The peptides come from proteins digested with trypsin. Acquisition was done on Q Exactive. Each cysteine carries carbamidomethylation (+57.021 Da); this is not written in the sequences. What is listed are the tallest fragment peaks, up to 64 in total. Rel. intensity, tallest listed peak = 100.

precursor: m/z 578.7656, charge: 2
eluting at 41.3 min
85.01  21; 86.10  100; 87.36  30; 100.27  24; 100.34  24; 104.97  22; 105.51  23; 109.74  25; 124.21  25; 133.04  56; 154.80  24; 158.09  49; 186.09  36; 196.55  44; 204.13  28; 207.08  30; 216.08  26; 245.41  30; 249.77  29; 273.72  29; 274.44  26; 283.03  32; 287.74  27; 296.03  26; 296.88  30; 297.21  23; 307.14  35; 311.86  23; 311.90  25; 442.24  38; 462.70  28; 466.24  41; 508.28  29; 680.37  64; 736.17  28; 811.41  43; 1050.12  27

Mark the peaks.
466.24 [y3 +YQR], 680.37 [y5 +TL], 811.41 [y6 +M], 186.09 [b2 +NA], 158.09 [a2], 86.10 [L/I immonium], 133.04 [C(cam) immonium]

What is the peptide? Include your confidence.
1) NACMTLYQR: 99%

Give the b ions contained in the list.
b2.